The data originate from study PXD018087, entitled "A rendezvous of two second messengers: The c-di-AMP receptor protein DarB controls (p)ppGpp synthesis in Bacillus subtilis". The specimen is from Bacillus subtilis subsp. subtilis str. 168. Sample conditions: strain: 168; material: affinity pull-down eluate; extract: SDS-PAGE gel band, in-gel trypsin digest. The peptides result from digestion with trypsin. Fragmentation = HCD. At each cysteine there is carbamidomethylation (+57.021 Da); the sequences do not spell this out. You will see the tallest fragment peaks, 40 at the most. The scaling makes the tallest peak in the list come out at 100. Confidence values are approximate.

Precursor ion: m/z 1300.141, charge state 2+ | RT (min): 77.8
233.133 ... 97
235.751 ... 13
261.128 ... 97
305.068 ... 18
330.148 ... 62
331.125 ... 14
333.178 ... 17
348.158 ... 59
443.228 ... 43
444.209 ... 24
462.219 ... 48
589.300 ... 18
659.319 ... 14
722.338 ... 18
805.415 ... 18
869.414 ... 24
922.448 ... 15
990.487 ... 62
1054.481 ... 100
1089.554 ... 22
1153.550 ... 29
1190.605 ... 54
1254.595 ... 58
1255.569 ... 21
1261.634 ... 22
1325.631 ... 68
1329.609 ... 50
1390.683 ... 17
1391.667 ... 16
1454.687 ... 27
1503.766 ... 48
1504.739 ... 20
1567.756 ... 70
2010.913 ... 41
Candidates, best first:
1. M(+15.99)ISLQSDQLLEATVGQFM(+15.99)IEADK (very high, 99%)
Modified residues: oxidation on M1 and oxidation on M18 | Chemical formula: C111H183N27O40S2 | Monoisotopic mass: 2598.2557 Da | Intensity explained: 84% | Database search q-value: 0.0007 | From protein: Cyclic di-AMP receptor B (darB, O31698) | Order taken from the database: M1-I2, L4-Q5, S6-L9, G15-Q16, M18-I19, A21-K23
Ions assigned:
333.18 y3 +ADK
462.22 y4 +E
722.34 y6 +M(+15.99)I
869.41 y7 +F
1054.48 y9 +GQ
1153.55 y10 +V
1254.60 y11 +T
1325.63 y12 +A
1454.69 y13 +E
1567.76 y14 +L
261.13 b2 +M(+15.99)I
348.16 b3 +S
589.30 b5 +LQ
444.21 y4-H2O
990.49 y9-CH4SO
1089.55 y10-CH4SO
1190.61 y11-CH4SO
1261.63 y12-CH4SO
1390.68 y13-CH4SO
1503.77 y14-CH4SO
330.15 b3-H2O
443.23 b4-H2O
659.32 b6-NH3
233.13 a2
331.13 QSD internal